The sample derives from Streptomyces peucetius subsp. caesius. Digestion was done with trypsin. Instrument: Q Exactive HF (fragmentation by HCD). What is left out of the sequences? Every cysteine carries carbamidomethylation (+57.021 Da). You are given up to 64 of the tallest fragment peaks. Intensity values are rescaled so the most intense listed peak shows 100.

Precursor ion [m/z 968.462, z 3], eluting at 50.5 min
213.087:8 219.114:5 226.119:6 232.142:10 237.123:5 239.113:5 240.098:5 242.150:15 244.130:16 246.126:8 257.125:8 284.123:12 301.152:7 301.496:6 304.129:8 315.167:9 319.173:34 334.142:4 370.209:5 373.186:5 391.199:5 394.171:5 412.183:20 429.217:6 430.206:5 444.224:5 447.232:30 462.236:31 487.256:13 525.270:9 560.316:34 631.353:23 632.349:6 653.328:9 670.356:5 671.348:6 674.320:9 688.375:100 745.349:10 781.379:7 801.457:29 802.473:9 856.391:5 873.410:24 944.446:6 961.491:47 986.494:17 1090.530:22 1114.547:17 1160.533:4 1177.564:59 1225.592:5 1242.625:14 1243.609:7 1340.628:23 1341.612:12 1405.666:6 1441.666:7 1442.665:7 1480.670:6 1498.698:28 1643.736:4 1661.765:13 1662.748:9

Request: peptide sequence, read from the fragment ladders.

At charge 3+, a precursor m/z of 968.462 gives a neutral mass of 2902.364 Da.

y series, C-terminal end first, starting from the mass of water plus a proton (19.018):
y2 232.142: +213.124 = possibly G + R, or N + V
y3 319.173: +87.031 = S
y4 447.232: +128.059 = Q
y5 560.316: +113.084 = L/I
y6 631.353: +71.037 = A
y7 688.375: +57.022 = G
y8 801.457: +113.082 = L/I
y9 961.491: +160.034 = C(+57.02)
y10 1090.530: +129.039 = E
y11 1177.564: +87.034 = S
y12 1340.628: +163.064 = Y
y13 1441.666: +101.038 = T
y14 1498.698: +57.032 = G
y15 1661.765: +163.067 = Y
Intact peptide (MH+) less the final y ion: 1241.61 = residues not identified by this step

b series from the N-terminal end, starting value H+ (1.007):
b2 244.130: +243.123 = possibly D + K, or R + S
b3 391.199: +147.069 = F
b4 462.236: +71.037 = A
b6 674.320: +212.084 = possibly D + P
b7 745.349: +71.029 = A
b8 873.410: +128.061 = Q
b9 986.494: +113.084 = L/I
b10 1114.547: +128.053 = Q
b11 1242.625: +128.078 = Q

Putting the steps together: [243.123 Da]FA[212.084 Da]AQLQQYGTYSECLGALQS[213.124 Da]. This is not a full sequence. Leu and Ile weigh the same, so both are written L.

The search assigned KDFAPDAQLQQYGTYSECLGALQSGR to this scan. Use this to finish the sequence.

Gap 243.123 -> KD (243.122)
Gap 212.084 -> PD (212.080)
Gap 213.124 -> GR (213.123)
Total: 2902.356 Da calculated, 2902.364 Da from the precursor.

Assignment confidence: very high, 99%
Peaks accounted for: 213.087 = internal PD | 219.114 = internal FA | 226.119 = b2-H2O | 232.142 = y2 | 242.150 = internal QL | 244.130 = b2 | 257.125 = internal QQ | 284.123 = internal APD | 319.173 = y3 | 334.142 = internal DFA | 370.209 = internal QLQ | 391.199 = b3 | 412.183 = internal PDAQ | 429.217 = y4-H2O | 430.206 = y4-NH3 | 444.224 = b4-H2O | 447.232 = y4 | 462.236 = b4 | 525.270 = internal PDAQL | 560.316 = y5 | 631.353 = y6 | 653.328 = internal PDAQLQ | 670.356 = y7-H2O | 671.348 = y7-NH3 | 674.320 = b6 | 688.375 = y7 | 745.349 = b7 | 801.457 = y8 | 856.391 = b8-NH3 | 873.410 = b8 | 961.491 = y9 | 986.494 = b9 | 1090.530 = y10 | 1114.547 = b10 | 1160.533 = y11-NH3 | 1177.564 = y11 | 1225.592 = b11-NH3 | 1242.625 = b11 | 1340.628 = y12 | 1405.666 = b12 | 1441.666 = y13 | 1442.665 = y13 isotope | 1480.670 = y14-H2O | 1498.698 = y14 | 1643.736 = y15-H2O | 1661.765 = y15